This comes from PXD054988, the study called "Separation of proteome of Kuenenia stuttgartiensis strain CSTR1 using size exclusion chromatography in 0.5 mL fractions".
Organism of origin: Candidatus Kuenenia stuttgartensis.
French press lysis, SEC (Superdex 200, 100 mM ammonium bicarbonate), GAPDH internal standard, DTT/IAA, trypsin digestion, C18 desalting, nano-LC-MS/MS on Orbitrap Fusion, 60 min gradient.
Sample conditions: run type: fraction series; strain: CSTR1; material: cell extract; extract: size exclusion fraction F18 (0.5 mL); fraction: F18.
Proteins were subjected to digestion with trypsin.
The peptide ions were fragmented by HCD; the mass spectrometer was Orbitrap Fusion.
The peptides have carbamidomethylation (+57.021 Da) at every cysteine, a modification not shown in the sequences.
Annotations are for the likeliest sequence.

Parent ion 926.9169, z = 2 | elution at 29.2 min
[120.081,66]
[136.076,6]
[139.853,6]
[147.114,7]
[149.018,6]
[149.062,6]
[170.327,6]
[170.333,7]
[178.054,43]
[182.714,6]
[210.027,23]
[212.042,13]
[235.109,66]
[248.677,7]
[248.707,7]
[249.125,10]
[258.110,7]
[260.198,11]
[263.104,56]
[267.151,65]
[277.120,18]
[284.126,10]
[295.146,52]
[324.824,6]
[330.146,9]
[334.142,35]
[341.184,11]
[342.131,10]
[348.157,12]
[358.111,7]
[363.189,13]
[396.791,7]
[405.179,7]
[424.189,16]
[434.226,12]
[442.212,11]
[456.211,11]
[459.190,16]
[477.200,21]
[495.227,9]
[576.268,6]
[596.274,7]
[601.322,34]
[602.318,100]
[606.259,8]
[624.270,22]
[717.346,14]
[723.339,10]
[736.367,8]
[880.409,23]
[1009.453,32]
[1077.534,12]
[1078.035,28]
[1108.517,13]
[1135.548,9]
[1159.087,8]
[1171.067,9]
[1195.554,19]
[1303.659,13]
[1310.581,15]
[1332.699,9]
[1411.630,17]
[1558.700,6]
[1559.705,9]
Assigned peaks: y1 +K = 147.114, y3 +TD = 363.189, y4 +A = 434.226, y6 +PA = 602.318, y7 +D = 717.346, y8 +Y = 880.409, y9 +E = 1009.453, y10 +V = 1108.517, y11 +S = 1195.554, y12 +D = 1310.581, y13 +T = 1411.630, y14 +F = 1558.700, b2 +FF = 295.146, b3 +F = 442.212, a2 = 267.151, internal FT = 249.125, internal DPA = 284.126, internal PAAT = 341.184, internal PAATD = 456.211, F immonium = 120.081, Y immonium = 136.076, y14 isotope = 1559.705
Call: FFFTDSVEYDPAATDK [high]
Calculated mass: 1851.8203 Da | Precursor mass error: -0.6 ppm | Matched intensity: 45% | Bonds covered: 12 of 15 | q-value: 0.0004